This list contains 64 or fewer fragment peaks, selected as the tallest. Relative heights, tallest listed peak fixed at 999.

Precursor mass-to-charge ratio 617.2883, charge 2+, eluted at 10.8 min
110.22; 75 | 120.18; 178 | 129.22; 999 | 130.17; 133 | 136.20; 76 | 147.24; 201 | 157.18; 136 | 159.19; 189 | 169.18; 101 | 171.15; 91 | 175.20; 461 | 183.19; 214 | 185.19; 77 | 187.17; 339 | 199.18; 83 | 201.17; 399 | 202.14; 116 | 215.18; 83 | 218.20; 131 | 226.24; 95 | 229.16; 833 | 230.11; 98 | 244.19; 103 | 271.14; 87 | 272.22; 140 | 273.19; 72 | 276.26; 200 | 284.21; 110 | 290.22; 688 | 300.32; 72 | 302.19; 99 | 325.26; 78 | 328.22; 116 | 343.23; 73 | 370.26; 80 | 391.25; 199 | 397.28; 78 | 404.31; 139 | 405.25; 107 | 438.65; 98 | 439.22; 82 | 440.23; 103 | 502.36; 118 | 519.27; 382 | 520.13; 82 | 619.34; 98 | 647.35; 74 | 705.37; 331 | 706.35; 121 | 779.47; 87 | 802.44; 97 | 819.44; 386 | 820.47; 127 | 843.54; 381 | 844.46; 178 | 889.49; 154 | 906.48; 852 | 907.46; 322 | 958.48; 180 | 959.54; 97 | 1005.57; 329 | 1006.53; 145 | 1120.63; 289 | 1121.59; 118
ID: IDVSNSVNDDR
Posterior probability: 99%
Runners-up: none
Mods: none | Calculated monoisotopic mass: 1232.5633 Da | Share of listed intensity explained: 52% | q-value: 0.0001 | Protein's organism: Apis mellifera | Neutral mass: 1232.562 Da
Peak identities: 157.18 is y1-H2O, 175.20 is y1, 201.17 is a2, 229.16 is b2, 272.22 is y2-H2O, 290.22 is y2, 300.32 is a3, 328.22 is b3, 397.28 is b4-H2O, 405.25 is y3, 519.27 is y4, 520.13 is y4 isotope, 705.37 is y6, 706.35 is y6 isotope, 802.44 is y7-NH3, 819.44 is y7, 820.47 is y7 isotope, 906.48 is y8, 907.46 is y8 isotope, 1005.57 is y9, 1006.53 is y9 isotope, 1120.63 is y10, 1121.59 is y10 isotope

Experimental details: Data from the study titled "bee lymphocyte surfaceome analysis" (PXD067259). The material is from Apis mellifera. Protease for the digest: trypsin. The measurements used Orbitrap Exploris 240 as the mass spectrometer and HCD for fragmentation. The fragment scans are low resolution (about ±0.5 m/z).